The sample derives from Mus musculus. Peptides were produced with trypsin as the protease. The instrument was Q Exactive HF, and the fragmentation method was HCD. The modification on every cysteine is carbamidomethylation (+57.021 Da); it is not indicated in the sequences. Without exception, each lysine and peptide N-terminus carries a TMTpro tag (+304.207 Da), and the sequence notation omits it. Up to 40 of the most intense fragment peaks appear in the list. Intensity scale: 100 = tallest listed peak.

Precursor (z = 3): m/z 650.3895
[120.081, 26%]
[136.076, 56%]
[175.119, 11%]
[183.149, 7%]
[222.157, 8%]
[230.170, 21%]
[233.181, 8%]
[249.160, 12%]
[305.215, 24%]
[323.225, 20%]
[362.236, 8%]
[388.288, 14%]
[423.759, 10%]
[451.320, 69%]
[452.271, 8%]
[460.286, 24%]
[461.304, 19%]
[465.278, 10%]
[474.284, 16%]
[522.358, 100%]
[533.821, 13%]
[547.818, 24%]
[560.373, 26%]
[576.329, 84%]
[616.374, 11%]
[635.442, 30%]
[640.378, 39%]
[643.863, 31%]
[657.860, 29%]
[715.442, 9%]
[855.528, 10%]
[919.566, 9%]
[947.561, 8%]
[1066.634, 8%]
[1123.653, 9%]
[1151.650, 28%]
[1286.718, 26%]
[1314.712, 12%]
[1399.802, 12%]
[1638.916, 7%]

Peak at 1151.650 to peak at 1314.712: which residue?
The peaks are 163.062 apart, matching tyrosine (Y) with residue mass 163.063.

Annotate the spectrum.
y_1 451.320, y_2 522.358, y_3 635.442, y_5 855.528, b_5++ 423.759, b_6 947.561, b_6++ 474.284, b_7++ 547.818, b_8 1151.650, b_8++ 576.329, b_9 1314.712, b_9++ 657.860, y_10-H2O 1399.802, b_3-NH3 616.374, b_4-NH3 715.442, b_6-H2O++ 465.278, a_6 919.566, a_8 1123.653, a_9 1286.718, immonium F 120.081, immonium Y 136.076, intact tag 305.215

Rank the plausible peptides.
1. RATVNTFGYIAK 99%

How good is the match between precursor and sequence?
The calculated m/z equals 650.3870; accordingly, the error equals +3.9 ppm.

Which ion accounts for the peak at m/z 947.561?
m/z 947.561 is labelled b_6, which refers to the first 6 residues (RATVNT), charge 1+.

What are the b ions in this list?
b5, b6, b7, b8 and b9.

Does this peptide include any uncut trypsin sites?
After R1; 1 in total.